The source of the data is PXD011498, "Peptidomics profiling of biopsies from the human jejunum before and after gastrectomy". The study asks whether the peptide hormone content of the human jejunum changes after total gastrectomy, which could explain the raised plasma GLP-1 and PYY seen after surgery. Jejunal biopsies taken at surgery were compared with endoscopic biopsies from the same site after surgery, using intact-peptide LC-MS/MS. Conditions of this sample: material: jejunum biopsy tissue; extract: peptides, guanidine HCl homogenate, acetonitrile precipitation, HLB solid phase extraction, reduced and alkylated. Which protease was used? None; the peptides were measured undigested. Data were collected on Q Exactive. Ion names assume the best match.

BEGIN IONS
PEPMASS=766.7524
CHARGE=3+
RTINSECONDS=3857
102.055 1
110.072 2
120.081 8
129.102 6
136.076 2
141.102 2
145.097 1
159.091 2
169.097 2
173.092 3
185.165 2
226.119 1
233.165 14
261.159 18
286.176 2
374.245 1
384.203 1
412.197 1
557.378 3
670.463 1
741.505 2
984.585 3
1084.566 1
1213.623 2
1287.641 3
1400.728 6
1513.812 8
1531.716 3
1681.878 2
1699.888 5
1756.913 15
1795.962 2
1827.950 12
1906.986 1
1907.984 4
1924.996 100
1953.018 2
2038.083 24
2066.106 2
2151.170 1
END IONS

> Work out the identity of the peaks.
1287.64 y10+; 1400.73 y11+; 1513.81 y12+; 1699.89 y13+; 1756.91 y14+; 1827.95 y15+; 1925.00 y16+; 2038.08 y17+; 261.16 b2+; 374.25 b3+; 2151.17 b18+; 1681.88 y13-H2O+; 1906.99 y16-H2O+; 1907.98 y16-NH3+; 233.17 a2+; 141.10 int(PA-CO); 169.10 int(PA); 226.12 int(PAG); 412.20 int(PAGW); 102.06 immonium E; 110.07 immonium H; 120.08 immonium F; 136.08 immonium Y; 159.09 immonium W

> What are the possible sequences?
FLLPAGWILSHLETYRRPE - 99%
Probable co-eluting peptide: TALWGKVNVDEVGGEALGRLLV, 3+, precursor 766.09. Ions: 173.09 b2+; 286.18 b3+; 557.38 y5+; 670.46 y6+; 984.59 y10+; 1213.62 b11+; 1953.02 b19+; 2066.11 b20+